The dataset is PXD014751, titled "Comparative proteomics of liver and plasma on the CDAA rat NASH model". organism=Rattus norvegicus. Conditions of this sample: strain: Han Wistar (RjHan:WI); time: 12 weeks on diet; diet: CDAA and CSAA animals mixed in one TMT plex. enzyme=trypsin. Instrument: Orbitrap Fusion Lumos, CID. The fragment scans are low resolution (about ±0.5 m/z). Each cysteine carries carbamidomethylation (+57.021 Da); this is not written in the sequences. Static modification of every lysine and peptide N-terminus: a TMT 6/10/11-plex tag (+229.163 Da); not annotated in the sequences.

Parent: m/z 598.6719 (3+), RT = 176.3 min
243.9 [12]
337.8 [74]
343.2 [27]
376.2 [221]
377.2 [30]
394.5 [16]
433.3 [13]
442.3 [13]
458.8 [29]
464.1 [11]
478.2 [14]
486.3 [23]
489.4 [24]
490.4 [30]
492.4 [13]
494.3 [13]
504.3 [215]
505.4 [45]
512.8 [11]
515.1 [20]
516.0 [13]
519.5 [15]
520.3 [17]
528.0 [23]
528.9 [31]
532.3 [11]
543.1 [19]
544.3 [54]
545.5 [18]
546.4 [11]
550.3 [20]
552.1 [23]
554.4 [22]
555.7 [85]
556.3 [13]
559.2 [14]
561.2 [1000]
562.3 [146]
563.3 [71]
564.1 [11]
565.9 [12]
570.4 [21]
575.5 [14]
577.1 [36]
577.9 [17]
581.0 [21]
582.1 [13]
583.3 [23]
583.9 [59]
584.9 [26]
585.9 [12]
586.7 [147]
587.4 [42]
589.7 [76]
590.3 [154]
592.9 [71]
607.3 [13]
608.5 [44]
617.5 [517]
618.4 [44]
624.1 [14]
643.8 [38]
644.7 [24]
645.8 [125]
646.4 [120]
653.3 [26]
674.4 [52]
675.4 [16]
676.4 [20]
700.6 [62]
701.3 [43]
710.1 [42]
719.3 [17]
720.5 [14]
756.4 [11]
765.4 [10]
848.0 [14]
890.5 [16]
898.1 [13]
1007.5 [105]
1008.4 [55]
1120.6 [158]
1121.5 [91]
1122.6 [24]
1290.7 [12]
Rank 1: IFGESDELIGQK
Match confidence: 0.99
Molecular formula: C75[13C]8H134N16[15N]2O25
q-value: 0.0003
Neutral mass: 1792.994 Da
Order not fixed by the main ion series: G3-D6
Peak labels:
m/z 376.2: y1 +K
m/z 504.3: y2 +Q
m/z 674.4: y4 +IG
m/z 337.8: y4++
m/z 458.8: y6++ +EL
m/z 653.3: y10++
m/z 343.2: b1 +I
m/z 490.4: b2 +F
m/z 1007.5: b7
m/z 1120.6: b8 +L
m/z 617.5: b9++ +I
m/z 645.8: b10++ +G
m/z 486.3: y2-H2O
m/z 544.3: y3-NH3
m/z 643.8: y10-H2O++
m/z 608.5: b9-H2O++
m/z 561.2: b8++ or y3
m/z 377.2: y1 iso1
m/z 505.4: y2 iso1
m/z 545.5: y3-NH3 iso1
m/z 675.4: y4 iso1
m/z 1008.4: b7 iso1
m/z 1121.5: b8 iso1